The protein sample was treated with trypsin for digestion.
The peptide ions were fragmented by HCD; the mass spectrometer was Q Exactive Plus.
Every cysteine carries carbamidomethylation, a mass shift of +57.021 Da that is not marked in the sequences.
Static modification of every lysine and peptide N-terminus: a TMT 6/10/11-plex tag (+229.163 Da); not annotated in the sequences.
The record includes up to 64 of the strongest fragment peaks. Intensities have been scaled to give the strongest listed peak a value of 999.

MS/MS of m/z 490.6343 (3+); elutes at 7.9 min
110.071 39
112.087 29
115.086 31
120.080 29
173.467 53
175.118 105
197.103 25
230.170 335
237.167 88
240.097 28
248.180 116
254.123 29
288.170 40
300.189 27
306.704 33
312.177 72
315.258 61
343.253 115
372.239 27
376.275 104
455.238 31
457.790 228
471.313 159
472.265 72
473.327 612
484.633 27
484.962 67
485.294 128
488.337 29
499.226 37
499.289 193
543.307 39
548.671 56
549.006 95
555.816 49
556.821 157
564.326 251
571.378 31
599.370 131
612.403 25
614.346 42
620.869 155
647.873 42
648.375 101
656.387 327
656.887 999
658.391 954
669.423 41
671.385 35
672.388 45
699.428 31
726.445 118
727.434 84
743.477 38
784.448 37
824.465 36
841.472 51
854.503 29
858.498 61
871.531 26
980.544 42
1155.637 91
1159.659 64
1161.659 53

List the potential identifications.
IQQQGGRPK (prob. 99%)

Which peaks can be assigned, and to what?
473.327 [y2], 230.170 [intact tag], 564.326 [y8^2+], 499.289 [b7^2+], 471.313 [b2], 599.370 [b3], 726.445 [y5-NH3], 343.253 [b1], 376.275 [y1], 237.167 [y2^2+], 727.434 [b4], 484.962 [p-NH3^3+], 315.258 [a1], 841.472 [b6], 555.816 [y8-NH3^2+], 980.544 [b7-NH3], 669.423 [y4-NH3], 743.477 [y5], 784.448 [b5], 306.704 [y3-NH3^2+], 571.378 [a3], 112.087 [imm R-NH3], 854.503 [y6-NH3], 484.633 [p-H2O^3+], 372.239 [y5^2+], 871.531 [y6], 612.403 [y3-NH3]

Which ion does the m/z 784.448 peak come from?
The peak at m/z 784.448 belongs to b5, i.e. the first 5 residues (IQQQG), charge 1+.

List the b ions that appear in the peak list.
b1, b2, b3, b4, b5, b6 and b7.

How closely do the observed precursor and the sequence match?
The calculated value is m/z 490.6366, and the resulting error is -4.7 ppm.

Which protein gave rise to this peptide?
Endoplasmic reticulum junction formation protein lunapark (CTHT_0011300, G0S0U8, Chaetomium thermophilum), residues 161 to 169.